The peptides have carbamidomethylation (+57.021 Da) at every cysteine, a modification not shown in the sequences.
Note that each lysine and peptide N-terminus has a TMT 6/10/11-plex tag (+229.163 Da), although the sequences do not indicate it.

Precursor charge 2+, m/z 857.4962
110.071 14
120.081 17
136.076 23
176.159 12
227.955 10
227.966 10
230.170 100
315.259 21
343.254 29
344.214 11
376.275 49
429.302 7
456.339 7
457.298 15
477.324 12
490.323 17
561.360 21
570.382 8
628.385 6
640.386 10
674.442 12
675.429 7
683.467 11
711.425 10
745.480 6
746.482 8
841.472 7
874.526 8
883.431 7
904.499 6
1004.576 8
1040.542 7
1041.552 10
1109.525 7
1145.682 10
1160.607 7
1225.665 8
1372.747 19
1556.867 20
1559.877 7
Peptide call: IFALAEEAYTK (0.99)
Modifications: only the fixed ones
Theoretical neutral mass: 1712.9755 Da
Precursor mass error: +1.4 ppm
Explained intensity: 58%
Cleavages seen: 10 of 10
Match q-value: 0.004
Neutral mass: 1712.978 Da
Peptide ends: one end was not made by the enzyme
Order not shown by the fragments: none
Peak assignments:
  120.08 immonium F
  136.08 immonium Y
  230.17 whole tag
  315.26 a1
  343.25 b1
  376.28 y1
  477.32 y2
  490.32 b2
  561.36 b3
  640.39 y3
  674.44 b4
  711.43 y4
  745.48 b5
  874.53 b6
  1040.54 y7

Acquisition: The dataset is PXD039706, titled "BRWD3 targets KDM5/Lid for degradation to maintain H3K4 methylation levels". Sample from Drosophila melanogaster. The sample: material: embryos; time: 18-24 h after egg laying; extract: anti-HA immunoprecipitation; mixed conditions: BRWD3-HA IP and Oregon-R control IP, 3 replicates each. Proteins were cut into peptides with trypsin. Spectra were acquired by HCD fragmentation; the instrument was Orbitrap Fusion.